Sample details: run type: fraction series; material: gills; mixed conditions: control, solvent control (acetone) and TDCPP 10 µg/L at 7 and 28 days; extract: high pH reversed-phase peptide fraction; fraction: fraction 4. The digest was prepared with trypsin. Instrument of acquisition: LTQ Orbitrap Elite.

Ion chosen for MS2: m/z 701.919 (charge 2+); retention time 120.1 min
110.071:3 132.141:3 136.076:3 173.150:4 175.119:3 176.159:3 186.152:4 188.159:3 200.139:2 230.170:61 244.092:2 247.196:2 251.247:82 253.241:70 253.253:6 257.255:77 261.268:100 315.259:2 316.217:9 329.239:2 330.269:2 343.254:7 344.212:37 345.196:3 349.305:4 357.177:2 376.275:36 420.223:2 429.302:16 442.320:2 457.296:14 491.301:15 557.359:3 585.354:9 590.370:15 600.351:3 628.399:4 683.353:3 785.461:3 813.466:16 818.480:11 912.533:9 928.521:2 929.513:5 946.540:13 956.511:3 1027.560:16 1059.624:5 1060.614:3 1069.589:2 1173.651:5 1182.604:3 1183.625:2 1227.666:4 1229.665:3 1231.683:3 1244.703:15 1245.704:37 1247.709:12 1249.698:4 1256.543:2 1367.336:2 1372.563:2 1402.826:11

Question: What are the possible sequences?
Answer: [TMT6plex]-NIQDIVDK[TMT6plex]
Conf.: 0.99

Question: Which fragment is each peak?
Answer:
| m/z | ion |
|---|---|
| 230.170 | cleaved tag |
| 344.212 | b1 |
| 376.275 | y1 |
| 1027.560 | b7 |
| 429.302 | a2 |
| 813.466 | b5 |
| 590.370 | y3 |
| 491.301 | y2 |
| 457.296 | b2 |
| 946.540 | y6 |
| 818.480 | y5 |
| 1402.826 | p |
| 585.354 | b3 |
| 912.533 | b6 |
| 316.217 | a1 |
| 1059.624 | y7 |
| 929.513 | y6-NH3 |
| 683.353 | b4-NH3 |
| 557.359 | a3 |
| 357.177 | IQD internal |
| 928.521 | y6-H2O |